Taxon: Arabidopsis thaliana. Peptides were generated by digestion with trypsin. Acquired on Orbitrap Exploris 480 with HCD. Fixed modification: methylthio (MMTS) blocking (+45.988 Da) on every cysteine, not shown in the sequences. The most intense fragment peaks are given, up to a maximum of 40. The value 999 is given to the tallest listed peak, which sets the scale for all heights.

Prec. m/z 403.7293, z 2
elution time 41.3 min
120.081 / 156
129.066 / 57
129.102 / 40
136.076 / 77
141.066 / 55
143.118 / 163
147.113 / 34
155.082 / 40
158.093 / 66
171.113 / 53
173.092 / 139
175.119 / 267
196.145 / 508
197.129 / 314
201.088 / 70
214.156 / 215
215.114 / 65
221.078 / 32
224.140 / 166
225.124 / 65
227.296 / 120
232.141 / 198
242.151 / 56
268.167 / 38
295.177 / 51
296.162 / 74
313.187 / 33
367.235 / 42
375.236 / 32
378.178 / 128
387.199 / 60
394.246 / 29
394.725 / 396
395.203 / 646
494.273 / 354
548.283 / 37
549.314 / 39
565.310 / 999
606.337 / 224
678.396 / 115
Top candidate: QLAVYGR (confidence 0.99)
PTMs: none; Theoretical neutral mass: 805.4446 Da; Precursor error: -0.7 ppm; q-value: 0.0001
Peak assignments: imm. Y 136.076; int AV-28 143.118; y1-17 158.093; int AV 171.113; y1 175.119; a2 214.156; y2-17 215.114; b2-18 224.140; b2-17 225.124; y2 232.141; b2 242.151; b3-18 295.177; b3-17 296.162; b3 313.187; y3-17 378.178; b4-18 394.246; precursor-18^2 394.725; y3 395.203; y4 494.273; y5-17 548.283; y5 565.310; y6 678.396